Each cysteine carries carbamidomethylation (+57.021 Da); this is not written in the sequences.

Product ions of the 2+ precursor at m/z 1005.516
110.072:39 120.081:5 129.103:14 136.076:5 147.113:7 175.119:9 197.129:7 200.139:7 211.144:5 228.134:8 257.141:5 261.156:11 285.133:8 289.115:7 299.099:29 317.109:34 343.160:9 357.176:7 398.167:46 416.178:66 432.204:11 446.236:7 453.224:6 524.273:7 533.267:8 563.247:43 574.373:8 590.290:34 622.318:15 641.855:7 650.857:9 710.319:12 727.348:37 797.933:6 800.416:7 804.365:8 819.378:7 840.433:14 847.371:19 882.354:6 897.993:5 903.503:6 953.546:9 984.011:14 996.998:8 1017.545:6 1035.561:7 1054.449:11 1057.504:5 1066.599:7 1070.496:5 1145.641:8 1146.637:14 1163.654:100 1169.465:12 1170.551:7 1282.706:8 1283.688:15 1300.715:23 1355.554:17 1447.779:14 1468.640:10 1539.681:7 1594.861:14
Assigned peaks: 1163.654: y11+, 416.178: b4+, 398.167: b4-H2O+, 563.247: b5+, 110.072: imm(H), 727.348: y7+, 317.109: b3+, 590.290: y6+, 299.099: b3-H2O+, 1300.715: y12+, 847.371: b7+, 1283.688: b11+, 129.103: y1-H2O+, 1146.637: y11-NH3+, 840.433: y8+, 1447.779: y13+, 1594.861: y14+, 710.319: b6+, 432.204: int FFH, 261.156: y2+, 650.857: y12++, 1282.706: y12-H2O+, 574.373: int PLLIH, 1145.641: y11-H2O+, 996.998: p-NH3++, 285.133: int FH, 533.267: y5+, 819.378: a7+, 446.236: y4+, 641.855: y12-H2O++, 289.115: a3+, 147.113: y1+, 1066.599: y10+, 797.933: y14++, 211.144: int PL, 257.141: int FH-CO, 897.993: y16++, 120.081: imm(F), 1057.504: b9+
First choice: (carb)-GDTVFFHPLLIHGSGQNK
Chance of being right: 99%
Other contenders: n/a
Theoretical neutral mass: 2009.0119 Da; Protein's organism: Homo sapiens; Order not shown by the fragments: G1-D2, G15-Q16

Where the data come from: Biological source: Homo sapiens. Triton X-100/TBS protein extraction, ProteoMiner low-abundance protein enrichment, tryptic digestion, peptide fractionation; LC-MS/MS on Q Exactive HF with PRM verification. Peptides were generated by digestion with trypsin. Peptide fragmentation: HCD.